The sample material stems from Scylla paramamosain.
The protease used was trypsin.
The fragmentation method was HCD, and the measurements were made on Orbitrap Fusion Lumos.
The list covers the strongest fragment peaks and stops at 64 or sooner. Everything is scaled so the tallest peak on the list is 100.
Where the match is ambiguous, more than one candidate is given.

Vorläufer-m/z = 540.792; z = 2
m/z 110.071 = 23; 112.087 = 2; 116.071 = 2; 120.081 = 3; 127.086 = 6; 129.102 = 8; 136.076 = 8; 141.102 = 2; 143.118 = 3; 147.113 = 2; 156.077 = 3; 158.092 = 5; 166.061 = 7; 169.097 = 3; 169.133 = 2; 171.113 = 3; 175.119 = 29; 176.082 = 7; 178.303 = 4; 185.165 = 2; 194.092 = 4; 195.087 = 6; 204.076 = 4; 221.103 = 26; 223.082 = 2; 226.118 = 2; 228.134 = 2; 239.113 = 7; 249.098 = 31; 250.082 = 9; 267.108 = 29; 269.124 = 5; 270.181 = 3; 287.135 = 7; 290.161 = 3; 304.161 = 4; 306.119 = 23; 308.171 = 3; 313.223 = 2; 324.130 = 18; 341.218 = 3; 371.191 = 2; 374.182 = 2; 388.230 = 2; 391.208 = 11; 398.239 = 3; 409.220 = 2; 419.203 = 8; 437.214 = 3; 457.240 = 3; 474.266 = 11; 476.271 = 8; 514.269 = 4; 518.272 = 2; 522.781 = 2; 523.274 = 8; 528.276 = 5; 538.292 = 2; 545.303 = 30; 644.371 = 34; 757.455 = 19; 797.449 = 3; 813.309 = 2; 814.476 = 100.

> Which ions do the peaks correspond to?
imm H = 110.071, imm R-NH3 = 112.087, internal-GL-CO = 143.118, y1-NH3 = 158.092, internal-GL = 171.113, y1 = 175.119, internal-HG = 195.087, internal-VAG = 228.134, a2 = 239.113, b2-H2O = 249.098, b2 = 267.108, internal-GLV = 270.181, y2-NH3 = 287.135, y2 = 304.161, b3-H2O = 306.119, internal-HGL = 308.171, b3 = 324.130, internal-GLVA = 341.218, internal-AGIE = 371.191, a4 = 409.220, b4-H2O = 419.203, b4 = 437.214, y4-NH3 = 457.240, y4 = 474.266, y9^2+ = 476.271, b5-H2O = 518.272, y5-NH3 = 528.276, y5 = 545.303, y6 = 644.371, y7 = 757.455, y8-NH3 = 797.449, y8 = 814.476

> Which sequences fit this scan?
EHGLVAGIER (prob. 0.99)

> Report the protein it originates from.
Large ribosomal subunit protein eL27 (O3P69_004447, A0AAW0UHJ3), residues 39 to 48 (not unique: other genes encoding it, 1).

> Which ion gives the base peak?
The signal at m/z 814.476 corresponds to y8, namely the last 8 residues (GLVAGIER), charge 1+.

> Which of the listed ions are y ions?
y1, y2, y4, y5, y6, y7, y8 and y9.